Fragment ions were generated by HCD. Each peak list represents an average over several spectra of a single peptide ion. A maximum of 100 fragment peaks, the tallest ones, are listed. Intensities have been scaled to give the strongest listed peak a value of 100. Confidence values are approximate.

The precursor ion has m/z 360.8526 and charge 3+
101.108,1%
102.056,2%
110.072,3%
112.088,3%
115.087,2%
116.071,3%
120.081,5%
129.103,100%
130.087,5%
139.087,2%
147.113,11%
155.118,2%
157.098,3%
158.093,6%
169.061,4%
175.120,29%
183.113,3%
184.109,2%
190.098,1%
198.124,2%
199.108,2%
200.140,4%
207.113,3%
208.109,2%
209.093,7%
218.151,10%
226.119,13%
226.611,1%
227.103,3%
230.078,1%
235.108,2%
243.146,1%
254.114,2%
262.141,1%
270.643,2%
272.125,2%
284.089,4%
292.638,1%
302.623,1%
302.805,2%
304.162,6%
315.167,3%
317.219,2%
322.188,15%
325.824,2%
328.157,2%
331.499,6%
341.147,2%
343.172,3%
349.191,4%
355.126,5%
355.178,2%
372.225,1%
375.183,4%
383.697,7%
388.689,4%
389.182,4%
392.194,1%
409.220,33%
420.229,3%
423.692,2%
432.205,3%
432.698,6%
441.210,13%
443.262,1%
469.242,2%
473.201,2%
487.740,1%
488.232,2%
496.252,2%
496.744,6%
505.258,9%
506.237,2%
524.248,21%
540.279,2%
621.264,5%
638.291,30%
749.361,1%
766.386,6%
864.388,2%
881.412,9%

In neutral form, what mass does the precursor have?
M = (m/z − 1.00728) × 3 = 1079.536 Da.

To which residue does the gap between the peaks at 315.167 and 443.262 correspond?
The gap equals 128.095 and corresponds to lysine (K), which has a residue mass of 128.095.

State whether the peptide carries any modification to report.
No modifications to list.

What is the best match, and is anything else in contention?
AKDKNDSFR
Confidence in the match: near certain

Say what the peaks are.
  101.108 imm(K)
  112.088 imm(R-NH3)
  120.081 imm(F)
  175.120 y1
  183.113 b2-NH3
  200.140 b2
  207.113 int(SF-CO)
  230.078 int(ND)
  235.108 int(SF)
  243.146 int(KN)
  254.114 y4-NH3^2+
  270.643 b5-NH3^2+
  315.167 b3
  322.188 y2
  328.157 b6-NH3^2+
  355.178 precursor-NH3^3+
  372.225 int(KDK)
  375.183 y6-NH3^2+
  383.697 y6^2+
  392.194 y3-NH3
  409.220 y3
  432.205 y7-H2O^2+
  432.698 y7-NH3^2+
  441.210 y7^2+
  443.262 b4
  473.201 int(DKND)
  496.252 y8-H2O^2+
  496.744 y8-NH3^2+
  505.258 y8^2+
  506.237 y4-H2O
  524.248 y4
  540.279 b5-NH3
  621.264 y5-NH3
  638.291 y5
  749.361 y6-NH3
  766.386 y6
  864.388 y7-NH3
  881.412 y7

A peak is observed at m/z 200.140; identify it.
Identity of m/z 200.140: b2 - the first 2 residues (AK), charge 1+.